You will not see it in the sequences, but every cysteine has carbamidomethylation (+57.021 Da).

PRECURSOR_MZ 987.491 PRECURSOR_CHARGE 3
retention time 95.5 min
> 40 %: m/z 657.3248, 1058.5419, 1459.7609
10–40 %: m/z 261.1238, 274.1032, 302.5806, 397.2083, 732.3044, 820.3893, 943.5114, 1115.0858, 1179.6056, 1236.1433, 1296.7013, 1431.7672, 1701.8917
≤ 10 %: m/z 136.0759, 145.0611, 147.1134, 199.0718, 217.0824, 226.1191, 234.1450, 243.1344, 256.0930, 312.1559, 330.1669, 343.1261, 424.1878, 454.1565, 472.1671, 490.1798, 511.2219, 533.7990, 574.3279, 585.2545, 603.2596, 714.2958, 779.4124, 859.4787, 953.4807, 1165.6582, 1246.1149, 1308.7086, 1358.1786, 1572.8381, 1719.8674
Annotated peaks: 147.1134 [y1+], 234.1450 [y2+], 397.2083 [y3+], 657.3248 [y5+], 820.3893 [y6+], 953.4807 [y16++], 1058.5419 [y18++], 1115.0858 [y19++], 1179.6056 [y20++], 1236.1433 [y21++], 145.0611 [b2+], 274.1032 [b3+], 490.1798 [b5+], 603.2596 [b6+], 732.3044 [b7+], 256.0930 [b3-H2O+], 343.1261 [b4-H2O+], 472.1671 [b5-H2O+], 585.2545 [b6-H2O+], 714.2958 [b7-H2O+], 199.0718 [int(ES-H2O)], 217.0824 [int(ES)], 243.1344 [int(EL)], 261.1238 [int(YP)], 312.1559 [int(SEL-H2O)], 330.1669 [int(SEL)], 424.1878 [int(YPY)], 511.2219 [int(PYYS)], 136.0759 [imm Y]
Possible sequences:
1) SGESELEIPIAIRPTSETVMYPYYSK (0.90)
Modified residues: none
Molecular formula: C133H206N30O44S
Theoretical neutral mass: 2959.4525 Da
Bonds covered: 12 of 25
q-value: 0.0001
Organism: Cajanus cajan
Precursor neutral mass: 2959.451 Da
Residues the ladder does not order: S1-G2, S4-E5, P9-I10, A11-M20, P22-Y23

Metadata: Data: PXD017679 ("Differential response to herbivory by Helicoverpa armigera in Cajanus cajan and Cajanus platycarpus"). Species of origin: Cajanus cajan. Leaf protein extraction, FASP digestion with trypsin, C18 stage-tip cleanup, LC-MS/MS on Q Exactive HF. Recorded for this sample: material: leaf. Proteolysis was carried out with trypsin. Acquired on Q Exactive HF.